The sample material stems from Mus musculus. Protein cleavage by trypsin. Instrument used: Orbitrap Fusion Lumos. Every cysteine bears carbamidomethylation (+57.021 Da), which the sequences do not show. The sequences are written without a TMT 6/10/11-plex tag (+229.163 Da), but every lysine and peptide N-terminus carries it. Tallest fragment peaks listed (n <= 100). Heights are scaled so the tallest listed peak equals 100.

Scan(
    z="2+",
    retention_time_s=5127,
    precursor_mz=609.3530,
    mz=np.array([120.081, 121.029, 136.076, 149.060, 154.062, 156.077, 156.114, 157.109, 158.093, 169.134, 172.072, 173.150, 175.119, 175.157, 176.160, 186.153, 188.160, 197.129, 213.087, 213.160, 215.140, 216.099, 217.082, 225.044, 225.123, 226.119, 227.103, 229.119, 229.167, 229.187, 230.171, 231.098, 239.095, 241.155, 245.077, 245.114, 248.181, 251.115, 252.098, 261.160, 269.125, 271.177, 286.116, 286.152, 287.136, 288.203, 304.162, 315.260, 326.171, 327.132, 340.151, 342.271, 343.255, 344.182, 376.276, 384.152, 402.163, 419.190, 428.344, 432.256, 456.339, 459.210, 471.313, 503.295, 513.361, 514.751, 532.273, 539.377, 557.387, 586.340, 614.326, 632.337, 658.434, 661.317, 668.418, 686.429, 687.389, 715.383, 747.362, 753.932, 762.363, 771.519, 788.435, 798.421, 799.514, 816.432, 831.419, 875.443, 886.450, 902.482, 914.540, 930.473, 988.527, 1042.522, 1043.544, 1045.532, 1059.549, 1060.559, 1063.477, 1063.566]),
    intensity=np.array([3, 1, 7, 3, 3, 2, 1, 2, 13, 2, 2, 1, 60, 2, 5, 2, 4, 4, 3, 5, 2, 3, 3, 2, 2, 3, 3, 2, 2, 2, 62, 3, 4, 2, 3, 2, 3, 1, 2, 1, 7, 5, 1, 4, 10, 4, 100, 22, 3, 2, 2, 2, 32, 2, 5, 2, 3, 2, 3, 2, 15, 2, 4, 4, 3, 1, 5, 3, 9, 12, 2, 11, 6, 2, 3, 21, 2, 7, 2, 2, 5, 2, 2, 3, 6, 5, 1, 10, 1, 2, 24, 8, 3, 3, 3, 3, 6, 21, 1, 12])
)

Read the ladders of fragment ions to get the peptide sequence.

Converting the precursor at m/z 609.3530 (2+) to neutral mass gives 1216.691 Da.

y ladder, starting at 19.018 for water plus a proton, read from the C-terminus:
y1 175.119: +156.101 = R
y2 304.162: +129.043 = E
y3 419.190: +115.028 = D
y4 532.273: +113.083 = L/I
y5 661.317: +129.044 = E
y6 762.363: +101.046 = T
y7 875.443: +113.080 = L/I
What remains between the final y ion and the whole peptide (MH+)? 342.26 = L/I with the terminal +229.16

Starting from a proton (1.007), the b series reads from the N-terminus:
b1 343.255: +342.248 = L/I with the terminal +229.16
b2 456.339: +113.084 = L/I
b3 557.387: +101.048 = T
b4 686.429: +129.042 = E
b5 799.514: +113.085 = L/I
b6 914.540: +115.026 = D
Going from the last b ion to the whole peptide (MH+ minus water): 285.15 = a gap (could be E + R, or V + W, in either order)

The match is IITELDER (calculated mass 1216.687 Da). Note that the steps do not separate L from I.

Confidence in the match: 0.99
Ions assigned:
- 157.11: y1-H2O
- 158.09: y1-NH3
- 175.12: y1
- 197.13: int IT-H2O
- 213.09: int TE-H2O
- 215.14: int IT
- 217.08: int DE-CO
- 229.12: int LD
- 230.17: intact tag
- 231.10: int TE
- 245.08: int DE
- 286.15: y2-H2O
- 287.14: y2-NH3
- 304.16: y2
- 315.26: a1
- 326.17: int ITE-H2O
- 343.26: b1
- 344.18: int ITE
- 402.16: y3-NH3
- 419.19: y3
- 428.34: a2
- 456.34: b2
- 459.21: int TELD
- 532.27: y4
- 539.38: b3-H2O
- 557.39: b3
- 658.43: a4
- 661.32: y5
- 668.42: b4-H2O
- 686.43: b4
- 762.36: y6
- 771.52: a5
- 799.51: b5
- 875.44: y7
- 914.54: b6